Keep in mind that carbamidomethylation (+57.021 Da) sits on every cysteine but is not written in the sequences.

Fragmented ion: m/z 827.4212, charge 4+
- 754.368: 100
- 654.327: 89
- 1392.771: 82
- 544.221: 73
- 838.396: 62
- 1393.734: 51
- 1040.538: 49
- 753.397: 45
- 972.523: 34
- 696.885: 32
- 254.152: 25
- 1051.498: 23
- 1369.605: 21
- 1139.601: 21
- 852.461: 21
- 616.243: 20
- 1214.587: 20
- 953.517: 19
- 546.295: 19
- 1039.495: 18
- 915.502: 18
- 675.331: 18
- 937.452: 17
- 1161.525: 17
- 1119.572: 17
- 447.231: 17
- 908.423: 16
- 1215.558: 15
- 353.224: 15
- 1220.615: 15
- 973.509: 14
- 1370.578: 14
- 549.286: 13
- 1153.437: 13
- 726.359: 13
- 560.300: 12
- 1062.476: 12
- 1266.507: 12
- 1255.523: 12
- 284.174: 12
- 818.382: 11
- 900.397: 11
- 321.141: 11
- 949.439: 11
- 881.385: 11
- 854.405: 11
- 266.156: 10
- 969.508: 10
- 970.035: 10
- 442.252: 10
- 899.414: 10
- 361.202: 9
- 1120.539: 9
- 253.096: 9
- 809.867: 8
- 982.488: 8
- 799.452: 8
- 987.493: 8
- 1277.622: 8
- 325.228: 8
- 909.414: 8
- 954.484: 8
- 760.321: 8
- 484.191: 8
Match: HDYQPLPGMSENPSVYVPGVVSTVVPDSAHK (90%)
Chemical formula: C147H224N38O47S
Share of listed intensity explained: 59%
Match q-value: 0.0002
Taxon: Homo sapiens
Residues whose order the peaks leave open: H1-D2, Y3-Q4, P7-G8, S10-E11, P13-V17, P18-V20, P26-D27, S28-A29, H30-K31
Ion assignments:
- 754.368: 100 (b6)
- 654.327: 89 (y6)
- 1392.771: 82 (y14)
- 544.221: 73 (b4)
- 838.396: 62 (n/a)
- 1393.734: 51 (n/a)
- 1040.538: 49 (y10)
- 753.397: 45 (y7)
- 972.523: 34 (n/a)
- 696.885: 32 (y14^2+)
- 254.152: 25 (internal-VPG)
- 1051.498: 23 (n/a)
- 1369.605: 21 (b12)
- 1139.601: 21 (y11)
- 852.461: 21 (y8)
- 616.243: 20 (internal-PGMSEN)
- 1214.587: 20 (n/a)
- 953.517: 19 (y9)
- 546.295: 19 (internal-PSVYV)
- 1039.495: 18 (b9)
- 915.502: 18 (n/a)
- 675.331: 18 (n/a)
- 937.452: 17 (n/a)
- 1161.525: 17 (n/a)
- 1119.572: 17 (n/a)
- 447.231: 17 (internal-PSVY)
- 908.423: 16 (b8)
- 1215.558: 15 (n/a)
- 353.224: 15 (internal-VPGV)
- 1220.615: 15 (n/a)
- 973.509: 14 (n/a)
- 1370.578: 14 (n/a)
- 549.286: 13 (n/a)
- 1153.437: 13 (n/a)
- 726.359: 13 (n/a)
- 560.300: 12 (n/a)
- 1062.476: 12 (n/a)
- 1266.507: 12 (n/a)
- 1255.523: 12 (b11)
- 284.174: 12 (y2)
- 818.382: 11 (b15-NH3^2+)
- 900.397: 11 (n/a)
- 321.141: 11 (b5^2+)
- 949.439: 11 (b17-NH3^2+)
- 881.385: 11 (n/a)
- 854.405: 11 (n/a)
- 266.156: 10 (n/a)
- 969.508: 10 (y19^2+)
- 970.035: 10 (n/a)
- 442.252: 10 (y4)
- 899.414: 10 (b16-H2O^2+)
- 361.202: 9 (n/a)
- 1120.539: 9 (n/a)
- 253.096: 9 (b2)
- 809.867: 8 (n/a)
- 982.488: 8 (n/a)
- 799.452: 8 (n/a)
- 987.493: 8 (n/a)
- 1277.622: 8 (b24^2+)
- 325.228: 8 (n/a)
- 909.414: 8 (n/a)
- 954.484: 8 (n/a)
- 760.321: 8 (n/a)
- 484.191: 8 (n/a)

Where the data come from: Organism(s): Homo sapiens. The sample: strain: HK-2; material: cells. Digested with trypsin. For these measurements the instrument was Q Exactive and fragmentation was done by HCD.